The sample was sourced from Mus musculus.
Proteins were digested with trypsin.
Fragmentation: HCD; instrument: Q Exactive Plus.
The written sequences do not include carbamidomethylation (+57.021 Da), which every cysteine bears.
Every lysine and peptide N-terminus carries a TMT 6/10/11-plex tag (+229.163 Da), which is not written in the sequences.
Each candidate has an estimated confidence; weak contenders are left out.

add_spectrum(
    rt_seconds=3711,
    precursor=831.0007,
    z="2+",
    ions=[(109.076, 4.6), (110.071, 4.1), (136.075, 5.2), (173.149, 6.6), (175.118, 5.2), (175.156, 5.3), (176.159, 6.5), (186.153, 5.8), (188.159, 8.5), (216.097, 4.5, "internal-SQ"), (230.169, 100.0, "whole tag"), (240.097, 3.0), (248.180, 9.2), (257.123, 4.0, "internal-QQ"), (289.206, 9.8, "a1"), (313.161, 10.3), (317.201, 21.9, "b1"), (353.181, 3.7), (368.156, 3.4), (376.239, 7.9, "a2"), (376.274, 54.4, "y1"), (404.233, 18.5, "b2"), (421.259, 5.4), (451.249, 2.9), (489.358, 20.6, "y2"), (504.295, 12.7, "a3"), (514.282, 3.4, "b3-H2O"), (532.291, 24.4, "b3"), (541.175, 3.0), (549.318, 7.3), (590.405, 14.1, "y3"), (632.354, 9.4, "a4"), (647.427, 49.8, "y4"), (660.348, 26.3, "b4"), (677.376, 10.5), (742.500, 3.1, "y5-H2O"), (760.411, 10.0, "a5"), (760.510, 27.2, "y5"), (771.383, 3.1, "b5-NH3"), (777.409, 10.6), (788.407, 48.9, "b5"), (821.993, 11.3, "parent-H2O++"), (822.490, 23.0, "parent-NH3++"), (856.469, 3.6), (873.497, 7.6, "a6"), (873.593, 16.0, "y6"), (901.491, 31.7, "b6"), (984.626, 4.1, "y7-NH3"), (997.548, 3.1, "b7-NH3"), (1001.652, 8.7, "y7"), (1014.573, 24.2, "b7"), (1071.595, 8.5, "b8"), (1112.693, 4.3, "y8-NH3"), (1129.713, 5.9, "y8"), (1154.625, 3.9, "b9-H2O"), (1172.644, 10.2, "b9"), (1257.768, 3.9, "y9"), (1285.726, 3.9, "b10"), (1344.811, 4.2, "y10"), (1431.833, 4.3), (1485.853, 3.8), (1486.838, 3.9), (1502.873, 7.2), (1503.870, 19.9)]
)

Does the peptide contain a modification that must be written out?
No modifications to list.

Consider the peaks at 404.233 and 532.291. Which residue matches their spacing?
A difference of 128.058 is observed; it matches glutamine (Q), residue mass 128.059.

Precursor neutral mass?
Multiplying (m/z − 1.00728) by 2 gives a neutral mass of 1659.987 Da.

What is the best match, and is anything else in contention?
1. SSQQQLLGTLK (0.99)